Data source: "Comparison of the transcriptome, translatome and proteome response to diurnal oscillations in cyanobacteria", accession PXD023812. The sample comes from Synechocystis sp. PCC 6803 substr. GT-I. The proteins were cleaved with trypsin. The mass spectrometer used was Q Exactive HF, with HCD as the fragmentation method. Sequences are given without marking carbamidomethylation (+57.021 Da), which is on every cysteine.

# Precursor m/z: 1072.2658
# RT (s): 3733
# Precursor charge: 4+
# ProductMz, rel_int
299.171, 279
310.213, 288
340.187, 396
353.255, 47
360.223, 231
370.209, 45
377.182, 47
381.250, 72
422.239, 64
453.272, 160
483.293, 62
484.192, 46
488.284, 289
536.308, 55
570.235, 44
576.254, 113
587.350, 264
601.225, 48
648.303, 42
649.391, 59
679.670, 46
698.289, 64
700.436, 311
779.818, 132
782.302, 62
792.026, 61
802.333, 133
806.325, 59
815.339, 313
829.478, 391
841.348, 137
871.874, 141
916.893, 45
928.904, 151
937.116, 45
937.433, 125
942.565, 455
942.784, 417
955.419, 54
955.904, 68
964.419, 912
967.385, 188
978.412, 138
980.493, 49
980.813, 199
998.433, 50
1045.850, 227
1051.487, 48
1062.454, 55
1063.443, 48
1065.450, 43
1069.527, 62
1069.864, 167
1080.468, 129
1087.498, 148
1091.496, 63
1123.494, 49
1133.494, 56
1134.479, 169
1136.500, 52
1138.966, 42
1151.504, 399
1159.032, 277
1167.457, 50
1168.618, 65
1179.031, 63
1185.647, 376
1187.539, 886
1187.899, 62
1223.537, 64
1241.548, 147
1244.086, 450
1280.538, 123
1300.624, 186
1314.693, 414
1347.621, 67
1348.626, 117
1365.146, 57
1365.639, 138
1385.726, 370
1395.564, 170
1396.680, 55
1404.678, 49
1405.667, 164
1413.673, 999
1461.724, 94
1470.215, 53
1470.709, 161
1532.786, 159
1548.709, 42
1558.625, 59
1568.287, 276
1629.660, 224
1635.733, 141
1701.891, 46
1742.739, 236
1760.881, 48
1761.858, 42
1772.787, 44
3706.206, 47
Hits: {"YSEECLNALAPVLPELIGGSADLTHSNLTELHCSGDFQK": "99%"}
PTMs: only the fixed ones
Formula: C185H289N49O64S2
Calculated mass: 4285.0307 Da
Mass error: +0.8 ppm
Bonds covered: 20 of 38
Source protein: Transketolase (tktA, P73282)
Taxon: Synechocystis sp.
Neutral mass: 4285.034 Da
What each peak is:
422.239: y3
841.348: y7
978.412: y8
1091.496: y9
1548.709: y13
1635.733: y14
1772.787: y15
937.433: y16(2+)
1051.487: y18(2+)
1159.032: y21(2+)
1187.539: y22(2+)
792.026: y22(3+)
1244.086: y23(2+)
1300.624: y24(2+)
1365.146: y25(2+)
1413.673: y26(2+)
942.784: y26(3+)
1470.215: y27(2+)
1568.287: y29(2+)
1045.850: y29(3+)
1069.527: y30(3+)
782.302: b6
967.385: b8
1080.468: b9
1151.504: b10
1347.621: b12
928.904: y16-17(2+)
1179.031: y22-17(2+)
1404.678: y26-18(2+)
1062.454: b9-18
1063.443: b9-17
1133.494: b10-18
1134.479: b10-17
299.171: internal LNA
310.213: internal PVL
340.187: internal LPE
370.209: internal NALA
381.250: internal LAPV
453.272: internal LPEL
536.308: internal PVLPE
649.391: internal PVLPEL
1069.864: y30(3+) isotope
1365.639: y25(2+) isotope
1470.709: y27(2+) isotope